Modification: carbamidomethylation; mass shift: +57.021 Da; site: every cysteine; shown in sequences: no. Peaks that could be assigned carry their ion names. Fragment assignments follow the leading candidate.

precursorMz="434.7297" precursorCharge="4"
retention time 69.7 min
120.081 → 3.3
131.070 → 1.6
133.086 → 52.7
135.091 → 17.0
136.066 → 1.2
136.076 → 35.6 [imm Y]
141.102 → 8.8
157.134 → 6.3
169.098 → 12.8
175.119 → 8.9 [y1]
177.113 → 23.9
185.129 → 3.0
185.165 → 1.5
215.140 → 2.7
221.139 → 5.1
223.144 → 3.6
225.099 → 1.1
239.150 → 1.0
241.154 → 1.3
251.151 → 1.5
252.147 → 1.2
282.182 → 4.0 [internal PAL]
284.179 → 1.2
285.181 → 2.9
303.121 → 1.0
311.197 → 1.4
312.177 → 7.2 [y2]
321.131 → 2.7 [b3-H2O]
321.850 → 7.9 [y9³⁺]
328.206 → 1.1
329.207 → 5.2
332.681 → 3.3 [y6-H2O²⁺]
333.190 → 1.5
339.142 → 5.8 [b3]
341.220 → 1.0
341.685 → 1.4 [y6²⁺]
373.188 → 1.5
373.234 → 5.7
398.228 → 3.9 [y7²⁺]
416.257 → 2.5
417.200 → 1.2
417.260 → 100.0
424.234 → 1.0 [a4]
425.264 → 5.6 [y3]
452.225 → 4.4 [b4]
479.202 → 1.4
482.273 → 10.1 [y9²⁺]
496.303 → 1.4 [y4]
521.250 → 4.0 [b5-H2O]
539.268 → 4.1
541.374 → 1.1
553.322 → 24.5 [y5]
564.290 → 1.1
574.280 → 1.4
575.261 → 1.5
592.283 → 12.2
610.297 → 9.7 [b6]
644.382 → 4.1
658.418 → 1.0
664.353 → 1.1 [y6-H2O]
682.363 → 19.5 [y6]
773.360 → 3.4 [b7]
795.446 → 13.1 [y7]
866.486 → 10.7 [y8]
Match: NSHLSAYPALEGALHR
Estimated confidence: 99%
PTMs: none
Theoretical neutral mass: 1734.8802 Da
Matched intensity: 38%
Backbone bonds with an ion: 12 of 15
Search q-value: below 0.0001
Organism: Mus musculus

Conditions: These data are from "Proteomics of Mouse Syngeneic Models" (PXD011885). Material from Mus musculus was analysed. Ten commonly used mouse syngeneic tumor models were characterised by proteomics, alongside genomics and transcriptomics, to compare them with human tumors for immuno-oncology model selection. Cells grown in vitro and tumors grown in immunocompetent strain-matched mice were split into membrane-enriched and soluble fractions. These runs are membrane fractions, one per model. Protease used: trypsin. Instrument and fragmentation method: Q Exactive, HCD.